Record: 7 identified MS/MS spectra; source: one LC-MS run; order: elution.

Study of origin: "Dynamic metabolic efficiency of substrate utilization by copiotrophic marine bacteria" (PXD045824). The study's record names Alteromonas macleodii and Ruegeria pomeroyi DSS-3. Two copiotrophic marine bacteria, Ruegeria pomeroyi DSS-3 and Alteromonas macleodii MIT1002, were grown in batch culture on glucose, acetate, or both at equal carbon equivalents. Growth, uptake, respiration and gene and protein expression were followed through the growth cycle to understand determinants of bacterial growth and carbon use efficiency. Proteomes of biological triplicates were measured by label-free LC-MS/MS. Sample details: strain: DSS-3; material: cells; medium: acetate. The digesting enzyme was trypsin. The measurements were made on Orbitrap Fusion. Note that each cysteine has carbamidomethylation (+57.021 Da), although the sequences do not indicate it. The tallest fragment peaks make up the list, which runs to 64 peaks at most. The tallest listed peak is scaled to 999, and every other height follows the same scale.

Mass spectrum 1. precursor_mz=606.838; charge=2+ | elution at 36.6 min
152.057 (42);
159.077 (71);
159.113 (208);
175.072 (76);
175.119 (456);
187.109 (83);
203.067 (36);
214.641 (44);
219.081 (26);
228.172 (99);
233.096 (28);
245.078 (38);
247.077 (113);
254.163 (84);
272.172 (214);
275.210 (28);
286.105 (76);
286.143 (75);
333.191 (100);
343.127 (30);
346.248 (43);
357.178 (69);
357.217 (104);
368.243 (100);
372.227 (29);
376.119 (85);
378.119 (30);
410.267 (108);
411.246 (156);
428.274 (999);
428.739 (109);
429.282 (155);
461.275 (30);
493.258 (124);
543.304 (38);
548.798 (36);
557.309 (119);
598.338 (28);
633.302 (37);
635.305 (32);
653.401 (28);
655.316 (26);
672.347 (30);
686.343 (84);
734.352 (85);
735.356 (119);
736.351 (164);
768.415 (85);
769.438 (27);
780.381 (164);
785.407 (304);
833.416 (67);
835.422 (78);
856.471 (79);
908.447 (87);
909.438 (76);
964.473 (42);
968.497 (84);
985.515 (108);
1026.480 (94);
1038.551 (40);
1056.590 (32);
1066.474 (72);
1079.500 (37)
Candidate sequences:
#1 VKEALEDPRR [secure]
Mods: none
Explained intensity: 51%
From protein: Dihydrolipoyllysine-residue succinyltransferase component of 2-oxoglutarate dehydrogenase complex (sucB, Q5LXC8)
Annotated peaks: 428.274 = y_3, 175.119 = y_1, 785.407 = b_7, 411.246 = y_3-NH3, 493.258 = y_8++, 557.309 = y_9++, 428.739 = y_7++, 985.515 = y_8, 410.267 = y_3-H2O, 357.217 = b_3, 228.172 = b_2, 768.415 = y_6-NH3, 254.163 = PR internal, 968.497 = y_8-NH3, 856.471 = y_7, 1038.551 = b_9, 245.078 = ED internal, 543.304 = y_4, 548.798 = y_9-NH3++, 672.347 = y_5, 598.338 = parent-NH3++, 655.316 = y_5-NH3

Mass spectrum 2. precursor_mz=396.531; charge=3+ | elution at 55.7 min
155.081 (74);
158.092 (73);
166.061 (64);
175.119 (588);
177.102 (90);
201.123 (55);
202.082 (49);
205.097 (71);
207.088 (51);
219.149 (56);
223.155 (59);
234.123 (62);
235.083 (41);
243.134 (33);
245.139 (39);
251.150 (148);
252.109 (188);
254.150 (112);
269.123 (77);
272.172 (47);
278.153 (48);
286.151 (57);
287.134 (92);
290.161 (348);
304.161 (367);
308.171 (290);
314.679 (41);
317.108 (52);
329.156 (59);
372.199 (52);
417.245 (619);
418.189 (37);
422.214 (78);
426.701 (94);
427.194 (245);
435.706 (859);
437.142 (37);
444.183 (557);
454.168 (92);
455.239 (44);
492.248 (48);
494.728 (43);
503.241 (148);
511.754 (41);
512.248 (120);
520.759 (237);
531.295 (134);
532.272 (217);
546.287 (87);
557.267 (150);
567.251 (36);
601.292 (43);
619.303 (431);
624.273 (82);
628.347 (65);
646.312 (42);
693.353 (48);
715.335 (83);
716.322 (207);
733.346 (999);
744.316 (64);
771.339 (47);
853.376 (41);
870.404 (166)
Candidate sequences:
#1 FGLHNSDIER [secure]
Mods: none
Explained intensity: 71%
From protein: Uncharacterized protein (SPO1221, Q5LU37)
Annotated peaks: 733.346 = y_6, 435.706 = y_7++, 417.245 = y_3, 175.119 = y_1, 619.303 = y_5, 304.161 = y_2, 308.171 = GLH internal, 427.194 = y_7-NH3++, 520.759 = y_9++, 532.272 = y_4, 716.322 = y_6-NH3, 252.109 = HN internal, 870.404 = y_7, 251.150 = LH internal, 512.248 = y_9-NH3++, 426.701 = y_7-H2O++, 454.168 = HNSD internal, 287.134 = y_2-NH3, 177.102 = a_2, 715.335 = y_6-H2O, 422.214 = GLHN internal, 158.092 = y_1-NH3, 205.097 = b_2, 223.155 = LH-CO internal, 286.151 = y_2-H2O, 317.108 = NSD internal, 202.082 = NS internal, 492.248 = y_8++, 771.339 = b_7, 455.239 = b_4, 601.292 = y_5-H2O, 511.754 = y_9-H2O++, 853.376 = y_7-NH3, 243.134 = IE internal
Another precursor seems to contribute: RGDDLPPGVMK, 3+, precursor 395.54. Ions: 278.153 = y_2, 329.156 = b_3, 444.183 = b_4, 531.295 = y_5, 557.267 = b_5, 628.347 = y_6

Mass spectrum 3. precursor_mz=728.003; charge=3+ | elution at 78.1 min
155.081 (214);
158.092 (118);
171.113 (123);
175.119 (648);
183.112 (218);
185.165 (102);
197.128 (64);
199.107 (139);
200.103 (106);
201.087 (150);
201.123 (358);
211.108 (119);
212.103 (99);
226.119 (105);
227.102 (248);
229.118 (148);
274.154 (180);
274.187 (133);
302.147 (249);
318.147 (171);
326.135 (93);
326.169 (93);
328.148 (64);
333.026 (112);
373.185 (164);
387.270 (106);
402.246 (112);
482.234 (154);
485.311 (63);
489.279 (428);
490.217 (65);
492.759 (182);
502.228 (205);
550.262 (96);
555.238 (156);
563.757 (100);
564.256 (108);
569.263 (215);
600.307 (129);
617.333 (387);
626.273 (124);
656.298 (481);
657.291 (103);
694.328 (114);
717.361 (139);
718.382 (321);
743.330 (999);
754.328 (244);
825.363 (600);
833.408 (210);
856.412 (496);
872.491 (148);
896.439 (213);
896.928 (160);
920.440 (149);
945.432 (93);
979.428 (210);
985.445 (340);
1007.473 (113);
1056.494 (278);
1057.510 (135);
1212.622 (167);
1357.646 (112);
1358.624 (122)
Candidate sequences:
#1 MASHQAQAPGFAELSSSYSGR [secure]
Mods: none
Explained intensity: 56%
From protein: DNA mismatch repair protein MutL (mutL, Q5LN50)
Annotated peaks: 743.330 = y_7, 175.119 = y_1, 825.363 = b_8, 856.412 = y_8, 656.298 = y_6, 201.123 = LS internal, 985.445 = y_9, 1056.494 = y_10, 302.147 = y_3-NH3, 754.328 = b_7, 183.112 = LS-H2O internal, 569.263 = y_5, 155.081 = PG internal, 979.428 = b_10, 502.228 = PGFAE internal, 373.185 = APGF internal, 555.238 = b_5, 482.234 = y_4, 201.087 = AE internal, 626.273 = b_6, 158.092 = y_1-NH3, 1357.646 = y_13, 564.256 = b_11++ iso1, 200.103 = QA internal, 226.119 = APG internal, 563.757 = b_11++, 490.217 = b_10++

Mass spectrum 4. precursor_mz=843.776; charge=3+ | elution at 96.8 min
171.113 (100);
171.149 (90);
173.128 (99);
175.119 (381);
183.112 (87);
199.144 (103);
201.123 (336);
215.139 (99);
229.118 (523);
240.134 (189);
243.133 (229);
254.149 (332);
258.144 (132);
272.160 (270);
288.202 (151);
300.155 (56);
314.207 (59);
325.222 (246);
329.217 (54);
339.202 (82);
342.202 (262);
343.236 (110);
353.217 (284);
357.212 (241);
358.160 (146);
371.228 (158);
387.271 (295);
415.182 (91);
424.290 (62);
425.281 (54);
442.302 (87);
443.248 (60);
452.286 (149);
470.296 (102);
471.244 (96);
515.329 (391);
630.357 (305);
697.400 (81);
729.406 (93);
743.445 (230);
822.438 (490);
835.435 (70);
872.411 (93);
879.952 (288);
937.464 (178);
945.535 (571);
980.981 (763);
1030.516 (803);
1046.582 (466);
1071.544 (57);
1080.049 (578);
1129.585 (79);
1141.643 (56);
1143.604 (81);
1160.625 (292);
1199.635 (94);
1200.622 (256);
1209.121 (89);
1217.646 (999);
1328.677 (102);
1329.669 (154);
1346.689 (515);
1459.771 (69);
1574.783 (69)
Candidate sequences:
#1 IGTVVVSDDGETAQGILSERDIVR [probable]
Mods: none
Explained intensity: 44%
From protein: CBS domain protein (SPO2201, Q5LRC8)
Annotated peaks: 1030.516 = y_19++, 980.981 = y_18++, 1080.049 = y_20++, 822.438 = y_15++, 175.119 = y_1, 254.149 = b_3-H2O, 387.271 = y_3, 879.952 = y_16++, 353.217 = b_4-H2O, 272.160 = b_3, 357.212 = GTVV internal, 240.134 = GTV-H2O internal, 937.464 = y_17++, 371.228 = b_4, 452.286 = b_5-H2O, 258.144 = GTV internal, 343.236 = a_4, 470.296 = b_5, 171.113 = b_2, 729.406 = y_13++, 442.302 = a_5, 1129.585 = y_21++, 443.248 = ILSE internal, 314.207 = ILS internal, 1071.544 = y_20-NH3++

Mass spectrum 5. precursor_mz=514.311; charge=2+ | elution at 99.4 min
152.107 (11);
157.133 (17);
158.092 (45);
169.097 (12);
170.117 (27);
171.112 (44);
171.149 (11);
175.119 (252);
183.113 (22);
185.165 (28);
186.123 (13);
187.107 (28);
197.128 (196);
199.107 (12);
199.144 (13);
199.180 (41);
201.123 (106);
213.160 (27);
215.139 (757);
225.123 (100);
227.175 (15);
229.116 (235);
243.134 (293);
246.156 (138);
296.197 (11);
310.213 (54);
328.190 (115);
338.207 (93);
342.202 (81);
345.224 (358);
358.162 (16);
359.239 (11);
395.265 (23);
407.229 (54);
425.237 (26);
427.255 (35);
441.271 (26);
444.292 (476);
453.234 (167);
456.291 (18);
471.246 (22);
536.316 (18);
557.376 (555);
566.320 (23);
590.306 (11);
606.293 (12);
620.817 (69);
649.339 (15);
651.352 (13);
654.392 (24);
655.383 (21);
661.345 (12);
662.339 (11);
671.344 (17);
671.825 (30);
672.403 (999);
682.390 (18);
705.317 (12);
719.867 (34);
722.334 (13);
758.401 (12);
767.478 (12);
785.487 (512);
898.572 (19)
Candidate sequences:
#1 ELIDLVVAR [secure]
Mods: none
Explained intensity: 87%
From protein: DNA-binding protein HU, putative (SPO2612, Q5LQ84)
Annotated peaks: 672.403 = y_6, 215.139 = a_2, 557.376 = y_5, 785.487 = y_7, 444.292 = y_4, 345.224 = y_3, 243.134 = b_2, 175.119 = y_1, 229.116 = ID internal, 453.234 = b_4-H2O, 246.156 = y_2, 328.190 = y_6-NH3++, 201.123 = ID-CO internal, 225.123 = b_2-H2O, 338.207 = b_3-H2O, 342.202 = LID internal, 158.092 = y_1-NH3, 171.112 = VA internal, 199.180 = LI-CO internal, 427.255 = DLVV internal, 185.165 = LV-CO internal, 213.160 = LV internal, 441.271 = IDLV internal, 654.392 = y_6-H2O, 566.320 = b_5-H2O, 471.246 = b_4, 898.572 = y_8, 227.175 = LI internal, 199.144 = VV internal, 767.478 = y_7-H2O, 171.149 = VV-CO internal

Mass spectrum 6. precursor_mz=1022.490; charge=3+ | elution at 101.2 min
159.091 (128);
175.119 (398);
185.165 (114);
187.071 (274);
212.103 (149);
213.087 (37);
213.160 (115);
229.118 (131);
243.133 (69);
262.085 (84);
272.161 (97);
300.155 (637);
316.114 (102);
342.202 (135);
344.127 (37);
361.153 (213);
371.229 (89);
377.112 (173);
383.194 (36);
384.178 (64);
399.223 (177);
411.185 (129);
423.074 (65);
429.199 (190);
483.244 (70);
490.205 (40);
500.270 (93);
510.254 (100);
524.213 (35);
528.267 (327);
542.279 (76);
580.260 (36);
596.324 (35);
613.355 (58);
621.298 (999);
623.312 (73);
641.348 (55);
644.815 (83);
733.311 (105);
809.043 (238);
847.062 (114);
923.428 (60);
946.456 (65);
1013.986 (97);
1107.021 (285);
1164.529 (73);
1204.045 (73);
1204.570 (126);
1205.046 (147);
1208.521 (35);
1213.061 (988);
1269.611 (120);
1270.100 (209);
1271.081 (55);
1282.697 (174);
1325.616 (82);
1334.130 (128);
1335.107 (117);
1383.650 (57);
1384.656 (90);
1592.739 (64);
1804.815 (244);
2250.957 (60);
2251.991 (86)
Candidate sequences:
#1 GELVEIPDGEHEVLMEAPEVRDPAYDR [probable]
Mods: none
Explained intensity: 62%
From protein: Hydrolase, alpha/beta fold family (SPO1414, Q5LTK0)
Annotated peaks: 621.298 = y_5, 1213.061 = y_21++, 300.155 = b_3, 175.119 = y_1, 528.267 = b_5, 1107.021 = y_19++, 187.071 = b_2, 399.223 = b_4, 342.202 = ELV internal, 229.118 = VE internal, 1334.130 = y_23++, 1269.611 = y_22++, 213.160 = LV internal, 185.165 = LV-CO internal, 510.254 = b_5-H2O, 1013.986 = y_17++, 272.161 = a_3, 500.270 = a_5, 371.229 = a_4, 644.815 = y_11++, 1325.616 = y_23-NH3++, 1164.529 = y_20++, 1204.045 = y_21-H2O++, 243.133 = EL internal, 613.355 = a_6, 1383.650 = y_24++, 641.348 = b_6, 213.087 = PD internal, 383.194 = IPDG internal

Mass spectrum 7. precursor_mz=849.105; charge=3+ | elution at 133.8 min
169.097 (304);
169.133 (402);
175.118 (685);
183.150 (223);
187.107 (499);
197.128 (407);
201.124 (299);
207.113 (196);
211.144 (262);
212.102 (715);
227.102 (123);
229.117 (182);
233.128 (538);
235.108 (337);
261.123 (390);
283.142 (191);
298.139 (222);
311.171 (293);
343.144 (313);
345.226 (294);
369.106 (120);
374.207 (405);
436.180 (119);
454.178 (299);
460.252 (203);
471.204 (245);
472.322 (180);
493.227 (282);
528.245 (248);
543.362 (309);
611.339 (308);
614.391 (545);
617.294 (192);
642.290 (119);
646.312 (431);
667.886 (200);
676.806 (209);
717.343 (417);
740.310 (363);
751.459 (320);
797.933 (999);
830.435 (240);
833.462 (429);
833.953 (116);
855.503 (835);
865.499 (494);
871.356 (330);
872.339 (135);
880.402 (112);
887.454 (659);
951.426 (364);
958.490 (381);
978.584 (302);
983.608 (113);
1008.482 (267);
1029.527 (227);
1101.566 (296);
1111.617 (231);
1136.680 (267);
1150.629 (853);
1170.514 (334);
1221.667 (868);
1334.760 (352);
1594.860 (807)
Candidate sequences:
#1 VPNMGAFYAPYLAGDINHAAAILR [secure]
Mods: none
Explained intensity: 61%
From protein: Solute-binding protein SPO1773 (dctP, Q5LSJ5)
Annotated peaks: 797.933 = y_15++, 1221.667 = y_12, 1150.629 = y_11, 1594.860 = y_15, 212.102 = PN internal, 175.118 = y_1, 614.391 = y_6, 233.128 = PY-CO internal, 865.499 = y_8, 833.462 = y_16++, 717.343 = b_7, 197.128 = b_2, 374.207 = PYL internal, 169.133 = a_2, 261.123 = PY internal, 951.426 = b_9, 1334.760 = y_13, 235.108 = YA internal, 751.459 = y_7, 343.144 = PNM internal, 543.362 = y_5, 611.339 = y_12++, 169.097 = AP internal, 978.584 = y_9, 201.124 = DI-CO internal, 311.171 = b_3, 471.204 = PNMGA internal, 667.886 = y_13++, 207.113 = YA-CO internal, 617.294 = PYLAGD internal, 229.117 = DI internal, 472.322 = y_4, 880.402 = b_8